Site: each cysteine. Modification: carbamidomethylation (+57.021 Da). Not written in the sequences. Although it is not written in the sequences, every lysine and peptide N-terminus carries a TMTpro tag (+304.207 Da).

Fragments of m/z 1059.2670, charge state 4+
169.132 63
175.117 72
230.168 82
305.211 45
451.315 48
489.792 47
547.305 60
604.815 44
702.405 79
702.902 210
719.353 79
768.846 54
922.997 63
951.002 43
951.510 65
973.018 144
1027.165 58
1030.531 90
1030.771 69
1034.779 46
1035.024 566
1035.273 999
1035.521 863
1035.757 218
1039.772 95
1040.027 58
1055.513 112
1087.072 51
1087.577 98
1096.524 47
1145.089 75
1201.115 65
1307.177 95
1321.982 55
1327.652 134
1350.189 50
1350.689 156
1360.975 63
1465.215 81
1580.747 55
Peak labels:
| m/z | ion |
|---|---|
| 1350.689 | y23²⁺ iso1 |
| 973.018 | y16²⁺ |
| 1087.577 | y18²⁺ iso1 |
| 1030.531 | y17²⁺ |
| 702.405 | y11²⁺ |
| 719.353 | b9-H3PO4²⁺ |
| 175.117 | y1 |
| 547.305 | b5-H3PO4²⁺ |
| 1087.072 | y18²⁺ |
| 1350.189 | y23²⁺ |
| 1096.524 | b16-H3PO4²⁺ |
| 489.792 | b4-H3PO4²⁺ |
| 1034.779 | p-H3PO4⁴⁺ |
| 305.211 | whole tag |
| 604.815 | b6-H3PO4²⁺ |
Sequence: KGS[+79.9663]DDDGGDSPVQDIDTPEVDLYQLQVNTLRR 90%
Formula: C164[13C]14H288N45[15N]4O67P; Error: -7.9 ppm; Cleavages seen: 6 of 31; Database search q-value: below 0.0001; Measured neutral mass: 4233.039 Da; Order not shown by the fragments: K1-D9, S10-D14, T17-D21, L22-R31

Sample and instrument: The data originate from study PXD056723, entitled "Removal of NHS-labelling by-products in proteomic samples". Species listed for the study: Homo sapiens and Bos taurus. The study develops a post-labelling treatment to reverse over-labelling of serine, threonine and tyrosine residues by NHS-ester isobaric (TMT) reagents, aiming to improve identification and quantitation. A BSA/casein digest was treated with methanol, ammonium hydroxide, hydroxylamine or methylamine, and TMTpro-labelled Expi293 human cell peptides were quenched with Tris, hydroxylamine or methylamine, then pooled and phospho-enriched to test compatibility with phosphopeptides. Recorded for this sample: strain: Expi293; material: cell line tryptic peptides; treatment: pooled quench conditions; extract: phosphopeptide enriched (Zr IMAC); pooled channels: Tris, hydroxylamine, methylamine quench. The peptides come from proteins digested with trypsin. Instrument: Orbitrap Ascend (fragmentation by HCD).